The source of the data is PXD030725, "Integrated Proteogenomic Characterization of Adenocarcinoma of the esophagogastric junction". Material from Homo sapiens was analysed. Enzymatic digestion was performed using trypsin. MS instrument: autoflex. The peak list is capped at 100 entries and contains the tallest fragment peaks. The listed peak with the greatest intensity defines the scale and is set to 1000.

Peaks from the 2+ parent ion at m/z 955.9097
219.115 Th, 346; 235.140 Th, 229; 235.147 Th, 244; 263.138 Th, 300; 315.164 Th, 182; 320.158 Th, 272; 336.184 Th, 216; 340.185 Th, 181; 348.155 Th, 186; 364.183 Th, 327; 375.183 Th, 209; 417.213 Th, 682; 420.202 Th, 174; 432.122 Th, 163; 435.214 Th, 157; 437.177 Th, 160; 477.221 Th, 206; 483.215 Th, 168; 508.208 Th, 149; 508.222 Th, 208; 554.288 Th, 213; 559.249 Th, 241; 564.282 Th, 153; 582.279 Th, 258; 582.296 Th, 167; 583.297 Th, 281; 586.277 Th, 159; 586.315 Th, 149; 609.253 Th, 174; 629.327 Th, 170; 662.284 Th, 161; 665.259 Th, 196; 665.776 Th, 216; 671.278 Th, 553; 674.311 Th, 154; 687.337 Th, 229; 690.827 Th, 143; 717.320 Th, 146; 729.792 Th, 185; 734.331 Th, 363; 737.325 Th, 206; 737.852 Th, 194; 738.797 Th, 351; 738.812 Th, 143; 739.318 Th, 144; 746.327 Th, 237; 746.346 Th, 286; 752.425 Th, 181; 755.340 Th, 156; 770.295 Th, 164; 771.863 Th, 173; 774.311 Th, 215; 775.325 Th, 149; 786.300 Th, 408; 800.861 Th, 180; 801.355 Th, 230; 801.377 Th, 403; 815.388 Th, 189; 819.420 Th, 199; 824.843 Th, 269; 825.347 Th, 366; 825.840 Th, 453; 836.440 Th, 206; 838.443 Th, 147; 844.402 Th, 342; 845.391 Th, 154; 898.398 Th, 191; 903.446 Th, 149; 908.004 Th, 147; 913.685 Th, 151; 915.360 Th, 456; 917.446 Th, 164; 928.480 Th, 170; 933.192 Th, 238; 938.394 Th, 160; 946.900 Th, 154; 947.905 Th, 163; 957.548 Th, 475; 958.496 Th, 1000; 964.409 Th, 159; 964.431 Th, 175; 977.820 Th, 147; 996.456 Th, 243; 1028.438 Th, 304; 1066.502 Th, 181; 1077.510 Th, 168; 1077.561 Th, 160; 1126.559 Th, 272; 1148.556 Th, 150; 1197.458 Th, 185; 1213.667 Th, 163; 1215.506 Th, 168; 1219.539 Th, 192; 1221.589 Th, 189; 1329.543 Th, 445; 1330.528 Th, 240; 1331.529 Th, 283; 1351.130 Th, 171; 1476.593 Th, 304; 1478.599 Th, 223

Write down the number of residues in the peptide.
Peptide length = 16 residues.

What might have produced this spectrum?
YVTAFN(+0.98)GELEDYMSDR [95%]

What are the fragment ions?
ion	m/z
a2	235.15
b2	263.14
internal TAF	320.16
b3	364.18
b4-H2O	417.21
y4	508.22
b5-H2O	564.28
b5	582.30
y11++	665.26
y5	671.28
y12-H2O++	729.79
b7-NH3	737.33
y12++	738.80
y13++	774.31
y6	786.30
y14++	824.84
y14++ M+1	825.35
y7	915.36
parent-H2O++	946.90
b9	996.46
y8	1028.44
y10-NH3	1197.46
y11	1329.54
y12	1476.59

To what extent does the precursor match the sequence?
The error is +0.4 ppm, given a calculated m/z of 955.9093.

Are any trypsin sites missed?
None.

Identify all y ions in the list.
y4, y5, y6, y7, y8, y11, y12, y13 and y14.